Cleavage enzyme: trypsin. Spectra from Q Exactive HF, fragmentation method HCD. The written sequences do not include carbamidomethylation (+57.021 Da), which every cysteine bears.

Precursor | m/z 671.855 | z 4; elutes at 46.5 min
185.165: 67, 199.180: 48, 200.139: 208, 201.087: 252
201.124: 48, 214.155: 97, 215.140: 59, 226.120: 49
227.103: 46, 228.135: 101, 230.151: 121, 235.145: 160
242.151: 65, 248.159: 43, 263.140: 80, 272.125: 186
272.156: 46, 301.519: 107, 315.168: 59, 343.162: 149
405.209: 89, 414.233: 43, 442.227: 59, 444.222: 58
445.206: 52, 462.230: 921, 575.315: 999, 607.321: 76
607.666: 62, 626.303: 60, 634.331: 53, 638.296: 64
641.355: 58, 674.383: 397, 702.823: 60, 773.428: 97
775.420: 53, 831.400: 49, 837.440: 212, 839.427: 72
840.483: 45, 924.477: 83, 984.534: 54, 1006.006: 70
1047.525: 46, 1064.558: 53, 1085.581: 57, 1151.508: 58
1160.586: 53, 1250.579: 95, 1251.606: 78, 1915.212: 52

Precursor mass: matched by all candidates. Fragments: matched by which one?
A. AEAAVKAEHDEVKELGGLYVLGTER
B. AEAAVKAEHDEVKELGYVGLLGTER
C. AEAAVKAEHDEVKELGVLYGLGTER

A (AEAAVKAEHDEVKELGGLYVLGTER). Matched b and y ions by option: 15 for A, 12 for B and 12 for C.

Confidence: very strong
Peak identities: y5 = 575.315 | y4 = 462.230 | y6 = 674.383 | b2 = 201.087 | y7 = 837.440 | internal KA = 200.139 | b3 = 272.125 | internal YV-CO = 235.145 | b4 = 343.162 | internal LGG = 228.135 | b12 = 1250.579 | y3 = 405.209 | b18++ = 924.477 | internal YV = 263.140 | b16++ = 839.427 | b19++ = 1006.006 | internal AAV = 242.151 | a4 = 315.168 | b5 = 442.227 | y4-H2O = 444.222 | b7 = 641.355 | y10 = 1064.558 | y4-NH3 = 445.206 | a5 = 414.233